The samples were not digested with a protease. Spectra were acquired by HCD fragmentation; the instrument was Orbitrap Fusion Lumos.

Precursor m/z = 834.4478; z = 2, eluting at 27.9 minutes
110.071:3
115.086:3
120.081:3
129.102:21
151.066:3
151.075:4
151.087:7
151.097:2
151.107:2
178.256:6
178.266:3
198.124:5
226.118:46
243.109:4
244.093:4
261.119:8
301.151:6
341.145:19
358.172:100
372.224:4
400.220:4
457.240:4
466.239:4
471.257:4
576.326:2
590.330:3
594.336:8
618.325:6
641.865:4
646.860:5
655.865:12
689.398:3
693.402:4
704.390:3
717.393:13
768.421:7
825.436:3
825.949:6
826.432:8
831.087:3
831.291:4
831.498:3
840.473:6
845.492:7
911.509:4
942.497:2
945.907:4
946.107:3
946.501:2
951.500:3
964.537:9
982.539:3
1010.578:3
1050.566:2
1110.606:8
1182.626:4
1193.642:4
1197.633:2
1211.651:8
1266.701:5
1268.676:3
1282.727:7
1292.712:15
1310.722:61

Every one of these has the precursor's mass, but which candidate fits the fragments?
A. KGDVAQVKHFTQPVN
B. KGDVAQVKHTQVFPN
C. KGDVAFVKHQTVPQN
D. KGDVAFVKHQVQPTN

Choice C, KGDVAFVKHQTVPQN. Matching b and y ions: 9 for A, 6 for B, 20 for C and 13 for D.

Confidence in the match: almost certain
What each peak is:
- 110.07: imm(H)
- 120.08: imm(F)
- 198.12: internal PQ-CO
- 226.12: internal PQ
- 243.11: y2-H2O
- 244.09: y2-NH3
- 261.12: y2
- 301.15: b3
- 341.15: y3-NH3
- 358.17: y3
- 372.22: a4
- 400.22: b4
- 457.24: y4
- 466.24: internal HQTV
- 471.26: b5
- 590.33: a6
- 618.33: b6
- 646.86: b12-H2O++
- 655.87: b12++
- 689.40: a7
- 704.39: b13++
- 717.39: b7
- 768.42: b14++
- 825.44: precursor-H2O++
- 845.49: b8
- 951.50: y8
- 964.54: b9-H2O
- 982.54: b9
- 1050.57: y9
- 1110.61: b10
- 1193.64: b11-H2O
- 1197.63: y10
- 1211.65: b11
- 1268.68: y11
- 1282.73: a12
- 1292.71: b12-H2O
- 1310.72: b12